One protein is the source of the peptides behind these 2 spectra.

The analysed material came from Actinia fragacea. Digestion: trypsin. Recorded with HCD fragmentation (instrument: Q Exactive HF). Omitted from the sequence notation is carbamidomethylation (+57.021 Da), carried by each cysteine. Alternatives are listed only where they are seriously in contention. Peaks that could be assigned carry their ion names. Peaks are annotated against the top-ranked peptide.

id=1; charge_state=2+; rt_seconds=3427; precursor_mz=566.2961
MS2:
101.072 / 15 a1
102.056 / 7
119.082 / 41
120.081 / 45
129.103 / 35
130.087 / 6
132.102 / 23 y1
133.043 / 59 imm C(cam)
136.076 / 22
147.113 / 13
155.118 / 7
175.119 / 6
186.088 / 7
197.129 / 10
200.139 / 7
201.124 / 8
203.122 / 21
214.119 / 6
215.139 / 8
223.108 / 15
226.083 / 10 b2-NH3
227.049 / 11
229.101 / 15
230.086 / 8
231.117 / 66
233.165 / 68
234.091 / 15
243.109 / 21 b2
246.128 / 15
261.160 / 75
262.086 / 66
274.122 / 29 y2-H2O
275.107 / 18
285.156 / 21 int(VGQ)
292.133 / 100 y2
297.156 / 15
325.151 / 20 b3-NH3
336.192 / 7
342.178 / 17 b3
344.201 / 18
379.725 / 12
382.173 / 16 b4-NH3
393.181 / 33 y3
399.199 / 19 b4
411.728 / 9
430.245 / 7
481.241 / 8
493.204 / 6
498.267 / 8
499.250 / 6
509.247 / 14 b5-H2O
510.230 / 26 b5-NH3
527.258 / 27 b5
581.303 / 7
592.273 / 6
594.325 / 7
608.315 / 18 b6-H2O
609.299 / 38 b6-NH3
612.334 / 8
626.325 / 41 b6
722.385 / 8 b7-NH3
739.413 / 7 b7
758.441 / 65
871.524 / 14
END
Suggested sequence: QNVGQVITCL
How sure: 99%

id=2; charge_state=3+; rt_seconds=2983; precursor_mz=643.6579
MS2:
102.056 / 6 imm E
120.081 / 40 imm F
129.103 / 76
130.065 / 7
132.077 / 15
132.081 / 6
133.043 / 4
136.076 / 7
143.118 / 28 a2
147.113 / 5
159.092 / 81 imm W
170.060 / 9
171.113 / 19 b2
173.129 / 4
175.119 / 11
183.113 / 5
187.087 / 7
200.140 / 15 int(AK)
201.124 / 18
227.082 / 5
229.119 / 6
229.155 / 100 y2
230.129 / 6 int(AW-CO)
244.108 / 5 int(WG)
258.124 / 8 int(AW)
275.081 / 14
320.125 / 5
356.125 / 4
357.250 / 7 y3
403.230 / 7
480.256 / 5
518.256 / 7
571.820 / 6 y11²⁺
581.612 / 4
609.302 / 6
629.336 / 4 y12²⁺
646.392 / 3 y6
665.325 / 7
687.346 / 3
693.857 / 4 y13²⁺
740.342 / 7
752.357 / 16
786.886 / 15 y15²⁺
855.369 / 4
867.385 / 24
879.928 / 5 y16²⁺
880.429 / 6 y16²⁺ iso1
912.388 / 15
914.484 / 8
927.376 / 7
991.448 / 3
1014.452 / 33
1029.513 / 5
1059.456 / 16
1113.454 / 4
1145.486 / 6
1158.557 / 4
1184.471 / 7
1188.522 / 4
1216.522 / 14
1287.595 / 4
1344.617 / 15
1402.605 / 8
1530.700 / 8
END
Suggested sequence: VAWGEEDARPGDAFAKPL
How sure: 99%

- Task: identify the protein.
  Myophilin-like isoform X1 (LOC116302598, A0A6P8IMJ4, Actinia tenebrosa).

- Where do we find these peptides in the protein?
  VAWGEEDARPGDAFAKPL (42-59), QNVGQVITCL (120-129).

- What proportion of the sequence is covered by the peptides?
  The covered part amounts to 28 of 171 residues (16%).